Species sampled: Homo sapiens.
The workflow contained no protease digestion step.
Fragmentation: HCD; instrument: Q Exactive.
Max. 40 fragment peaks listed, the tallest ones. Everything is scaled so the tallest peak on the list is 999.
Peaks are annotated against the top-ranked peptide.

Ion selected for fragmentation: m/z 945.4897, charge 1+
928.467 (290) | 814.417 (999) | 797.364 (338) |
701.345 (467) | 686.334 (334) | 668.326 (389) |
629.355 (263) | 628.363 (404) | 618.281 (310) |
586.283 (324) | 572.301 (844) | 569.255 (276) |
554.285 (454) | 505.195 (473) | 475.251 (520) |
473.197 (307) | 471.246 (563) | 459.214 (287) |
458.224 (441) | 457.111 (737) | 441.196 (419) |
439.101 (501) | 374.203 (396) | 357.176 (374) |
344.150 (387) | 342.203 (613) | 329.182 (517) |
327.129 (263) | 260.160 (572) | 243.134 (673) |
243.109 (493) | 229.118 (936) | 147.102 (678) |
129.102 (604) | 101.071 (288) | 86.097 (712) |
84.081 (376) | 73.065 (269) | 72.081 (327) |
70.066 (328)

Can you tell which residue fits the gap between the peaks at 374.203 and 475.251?
For a gap of 101.048, the match is threonine (T), with residue mass 101.048.

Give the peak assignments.
| m/z | ion |
|---|---|
| 260.160 | y2 |
| 374.203 | y3 |
| 475.251 | y4 |
| 229.118 | b2 |
| 342.203 | b3 |
| 471.246 | b4 |
| 686.334 | b6 |
| 458.224 | y4-NH3 |
| 586.283 | y5-H2O |
| 554.285 | b5-H2O |
| 668.326 | b6-H2O |
| 797.364 | b7-NH3 |
| 928.467 | parent-NH3 |
| 243.109 | int(NQ) |
| 243.134 | int(EI) |
| 473.197 | int(ETNQ) |
| 72.081 | immonium V |
| 86.097 | immonium L/I |
| 101.071 | immonium Q |

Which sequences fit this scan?
1) VEIETNQL, 0.99

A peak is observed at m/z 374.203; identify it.
m/z 374.203: y3, the last 3 residues (NQL), charge 1+.

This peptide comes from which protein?
E3 ubiquitin-protein ligase pellino homolog 1 (PELI1, Q96FA3), residues 231 to 238.